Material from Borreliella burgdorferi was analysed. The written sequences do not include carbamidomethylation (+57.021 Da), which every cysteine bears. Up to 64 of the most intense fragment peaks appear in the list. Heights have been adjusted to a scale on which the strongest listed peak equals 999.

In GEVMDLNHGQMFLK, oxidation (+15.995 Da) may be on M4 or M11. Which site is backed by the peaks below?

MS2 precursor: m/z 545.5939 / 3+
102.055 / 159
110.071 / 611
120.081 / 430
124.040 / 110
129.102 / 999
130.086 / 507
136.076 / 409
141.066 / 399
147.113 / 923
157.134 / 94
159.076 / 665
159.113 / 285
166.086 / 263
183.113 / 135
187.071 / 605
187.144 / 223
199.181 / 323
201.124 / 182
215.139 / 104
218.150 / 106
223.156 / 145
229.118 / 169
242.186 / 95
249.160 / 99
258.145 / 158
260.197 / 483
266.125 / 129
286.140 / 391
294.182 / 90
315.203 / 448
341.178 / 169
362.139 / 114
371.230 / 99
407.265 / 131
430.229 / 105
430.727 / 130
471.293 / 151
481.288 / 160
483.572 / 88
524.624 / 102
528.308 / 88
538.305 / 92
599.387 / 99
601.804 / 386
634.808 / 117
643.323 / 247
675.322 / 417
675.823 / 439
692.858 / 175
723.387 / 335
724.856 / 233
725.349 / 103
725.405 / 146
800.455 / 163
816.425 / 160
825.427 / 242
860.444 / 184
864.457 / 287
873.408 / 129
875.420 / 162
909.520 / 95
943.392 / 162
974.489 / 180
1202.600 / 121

On the basis of y10(2+) at 601.804, y6 at 723.387 and y7 at 860.444, the site that fits is M4, not M11. It sits on M4: GEVM(+15.99)DLNHGQMFLK.

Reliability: 99%
Ions assigned: 147.11 = y1 | 260.20 = y2 | 407.27 = y3 | 538.31 = y4 | 723.39 = y6 | 860.44 = y7 | 430.73 = y7(2+) | 974.49 = y8 | 1202.60 = y10 | 601.80 = y10(2+) | 675.32 = y11(2+) | 724.86 = y12(2+) | 483.57 = y12(3+) | 187.07 = b2 | 286.14 = b3 | 129.10 = y1-18 | 130.09 = y1-17 | 242.19 = y2-18 | 643.32 = y11-64(2+) | 692.86 = y12-64(2+) | 159.08 = a2 | 258.15 = a3 | 201.12 = internal EV-28 | 229.12 = internal EV | 362.14 = internal VM(+15.99)D | 102.06 = immonium E | 110.07 = immonium H | 120.08 = immonium F | 675.82 = y11(2+) 13C | 725.35 = y12(2+) 13C